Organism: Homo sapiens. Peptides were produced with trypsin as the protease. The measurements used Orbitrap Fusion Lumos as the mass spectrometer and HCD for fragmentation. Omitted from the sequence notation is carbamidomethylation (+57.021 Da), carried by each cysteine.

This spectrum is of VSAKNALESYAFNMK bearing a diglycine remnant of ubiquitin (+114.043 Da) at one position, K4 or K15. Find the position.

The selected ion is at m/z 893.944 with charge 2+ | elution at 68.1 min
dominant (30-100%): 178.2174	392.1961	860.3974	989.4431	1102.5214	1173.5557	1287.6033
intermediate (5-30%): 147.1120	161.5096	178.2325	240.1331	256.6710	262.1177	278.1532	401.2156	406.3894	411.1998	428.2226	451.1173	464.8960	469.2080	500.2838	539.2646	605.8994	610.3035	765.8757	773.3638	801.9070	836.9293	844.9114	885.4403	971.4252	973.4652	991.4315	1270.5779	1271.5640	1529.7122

For y7 at 860.3974, y8 at 989.4431 and y9 at 1102.5214, K4 gives a match and placement on K15 gives none. K4 carries the modification: VSAK[GG]NALESYAFNMK.

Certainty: 0.99
Annotation: 147.1120 -> y1; 240.1331 -> b3-H2O; 262.1177 -> int. FN; 278.1532 -> y2; 392.1961 -> y3; 401.2156 -> int. SAK[GG]; 428.2226 -> int. AK[GG]N; 469.2080 -> int. SYAF; 500.2838 -> b4; 539.2646 -> y4; 610.3035 -> y5; 773.3638 -> y6; 860.3974 -> y7; 885.4403 -> precursor-NH3++; 971.4252 -> y8-H2O; 989.4431 -> y8; 1102.5214 -> y9; 1173.5557 -> y10; 1270.5779 -> y11-NH3; 1287.6033 -> y11